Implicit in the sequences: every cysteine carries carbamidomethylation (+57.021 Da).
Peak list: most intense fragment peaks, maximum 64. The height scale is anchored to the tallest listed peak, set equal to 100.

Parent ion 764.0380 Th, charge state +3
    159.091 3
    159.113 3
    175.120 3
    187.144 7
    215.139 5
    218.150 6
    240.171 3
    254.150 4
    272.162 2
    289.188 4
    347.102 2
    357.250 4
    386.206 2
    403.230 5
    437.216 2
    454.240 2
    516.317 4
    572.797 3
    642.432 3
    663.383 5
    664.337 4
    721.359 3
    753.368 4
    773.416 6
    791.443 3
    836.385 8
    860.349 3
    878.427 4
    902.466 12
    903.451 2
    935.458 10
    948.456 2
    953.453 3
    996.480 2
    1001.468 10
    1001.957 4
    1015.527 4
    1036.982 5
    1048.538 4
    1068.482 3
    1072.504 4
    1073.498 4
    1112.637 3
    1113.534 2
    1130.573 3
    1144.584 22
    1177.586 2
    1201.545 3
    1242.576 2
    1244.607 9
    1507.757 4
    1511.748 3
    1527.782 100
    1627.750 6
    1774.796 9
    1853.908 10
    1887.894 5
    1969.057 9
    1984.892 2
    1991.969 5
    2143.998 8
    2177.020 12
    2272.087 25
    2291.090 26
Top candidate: not identified
Precursor neutral mass: 2289.092 Da

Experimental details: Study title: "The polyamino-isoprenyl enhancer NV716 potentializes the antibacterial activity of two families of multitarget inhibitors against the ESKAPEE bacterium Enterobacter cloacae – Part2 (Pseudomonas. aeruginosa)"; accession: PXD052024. Organism(s): Pseudomonas aeruginosa BWHPSA046. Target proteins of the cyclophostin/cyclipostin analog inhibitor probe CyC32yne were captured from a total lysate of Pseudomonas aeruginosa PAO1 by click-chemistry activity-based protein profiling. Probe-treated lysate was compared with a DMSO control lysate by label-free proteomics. The sample: strain: PAO1; material: total cell lysate; extract: streptavidin enrichment of desthiobiotin-clicked proteins. For digestion, trypsin was used. The spectra were recorded on Q Exactive Plus. Multiply charged fragments may be listed at their singly charged m/z, since the data were charge-deconvoluted.